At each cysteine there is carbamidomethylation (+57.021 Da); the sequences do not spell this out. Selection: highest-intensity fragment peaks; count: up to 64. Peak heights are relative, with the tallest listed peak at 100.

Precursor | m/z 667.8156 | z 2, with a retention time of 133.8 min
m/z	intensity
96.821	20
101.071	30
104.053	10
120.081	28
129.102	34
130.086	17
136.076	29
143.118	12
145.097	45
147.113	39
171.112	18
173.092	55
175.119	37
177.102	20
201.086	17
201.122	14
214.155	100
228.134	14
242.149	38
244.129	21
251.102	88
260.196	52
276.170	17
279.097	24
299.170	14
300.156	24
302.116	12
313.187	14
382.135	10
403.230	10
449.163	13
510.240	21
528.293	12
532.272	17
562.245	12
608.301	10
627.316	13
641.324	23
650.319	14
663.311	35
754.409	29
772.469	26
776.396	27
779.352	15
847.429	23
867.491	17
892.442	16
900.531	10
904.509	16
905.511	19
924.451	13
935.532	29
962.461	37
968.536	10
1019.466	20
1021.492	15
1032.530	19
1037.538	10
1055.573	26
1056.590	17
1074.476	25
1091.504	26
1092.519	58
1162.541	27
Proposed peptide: TAAEDALMEVER (prob. 99%)
Molecular formula: C54H91N15O22S
Theoretical neutral mass: 1333.6184 Da
Matched intensity: 27%
Bonds covered: 9 of 11
Identified fragments:
104.05	imm(M)
145.10	a2
173.09	b2
175.12	y1
244.13	b3
300.16	internal DAL
403.23	y3
532.27	y4
663.31	y5
776.40	y6
847.43	y7
962.46	y8
1074.48	y9-NH3
1091.50	y9
1162.54	y10

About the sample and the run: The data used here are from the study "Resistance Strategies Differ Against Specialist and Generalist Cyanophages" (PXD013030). Protein cleavage by trypsin. Acquisition details: instrument Q Exactive, fragmentation HCD.